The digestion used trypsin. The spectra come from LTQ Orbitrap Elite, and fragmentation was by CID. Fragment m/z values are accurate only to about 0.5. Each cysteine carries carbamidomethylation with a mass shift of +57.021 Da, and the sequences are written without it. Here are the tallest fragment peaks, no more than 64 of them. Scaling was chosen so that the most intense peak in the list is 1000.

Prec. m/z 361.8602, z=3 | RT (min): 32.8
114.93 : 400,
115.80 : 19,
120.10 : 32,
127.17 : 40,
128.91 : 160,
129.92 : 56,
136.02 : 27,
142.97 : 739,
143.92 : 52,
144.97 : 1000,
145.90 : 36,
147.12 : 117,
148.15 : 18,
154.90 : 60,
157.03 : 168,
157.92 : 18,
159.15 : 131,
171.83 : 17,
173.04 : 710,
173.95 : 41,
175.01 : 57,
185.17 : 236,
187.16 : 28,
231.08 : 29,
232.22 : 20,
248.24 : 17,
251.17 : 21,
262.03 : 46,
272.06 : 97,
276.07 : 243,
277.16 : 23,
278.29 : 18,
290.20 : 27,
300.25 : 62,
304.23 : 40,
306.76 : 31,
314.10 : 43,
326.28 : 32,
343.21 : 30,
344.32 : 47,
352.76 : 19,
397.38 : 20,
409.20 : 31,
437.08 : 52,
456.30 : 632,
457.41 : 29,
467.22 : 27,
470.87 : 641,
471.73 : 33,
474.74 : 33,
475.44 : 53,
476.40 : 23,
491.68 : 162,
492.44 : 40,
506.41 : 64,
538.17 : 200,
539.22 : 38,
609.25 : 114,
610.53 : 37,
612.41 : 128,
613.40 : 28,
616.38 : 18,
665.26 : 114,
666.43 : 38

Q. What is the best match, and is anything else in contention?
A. TAWIHEQAK (confidence 99%)

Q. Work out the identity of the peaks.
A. 147.12 = y1, 612.41 = y5, 306.76 = y5(2+), 456.30 = y7(2+), 491.68 = y8(2+), 173.04 = b2, 609.25 = b5, 144.97 = a2, 159.15 = imm. W, 613.40 = y5 M+1

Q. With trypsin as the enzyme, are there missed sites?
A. No site was missed.

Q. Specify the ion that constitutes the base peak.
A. The peak at m/z 144.97 comes from a2, that is, the first 2 residues (TA), charge 1+, minus CO.

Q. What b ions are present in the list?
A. b2 and b5.

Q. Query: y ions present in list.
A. y1, y5, y7 and y8.